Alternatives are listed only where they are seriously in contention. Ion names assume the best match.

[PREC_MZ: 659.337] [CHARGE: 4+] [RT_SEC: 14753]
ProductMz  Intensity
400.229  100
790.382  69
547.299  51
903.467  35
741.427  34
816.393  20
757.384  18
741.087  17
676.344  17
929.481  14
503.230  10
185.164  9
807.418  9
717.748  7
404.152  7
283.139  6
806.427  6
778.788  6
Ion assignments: y4 at 400.229, y7 at 790.382, y5 at 547.299, y8 at 903.467, b8 at 816.393, y6 at 676.344, b9 at 929.481, b5 at 503.230, b3-H2O at 283.139
Top candidate: ATQMALEAIQILGGNGYINEFPAGR (prob. 90%)
Modified residues: none; Calculated mass: 2633.3272 Da; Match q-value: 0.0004; From protein: Isovaleryl-CoA dehydrogenase, mitochondrial (ivd, Q88FM5); Taxon: Pseudomonas putida; Precursor neutral mass: 2633.319 Da; Order not shown by the fragments: A1-A5, L6-A8, Q10-Y17, P22-R25

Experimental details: This one is from Pseudomonas putida KT2440. Experimental condition: strain: PaW85 (KT2440 isogenic); material: whole cells; genotype: truA deletion; medium: M9 glucose + casamino acids; time: mid-log phase. The digesting enzyme was trypsin. The instrument was LTQ Orbitrap XL.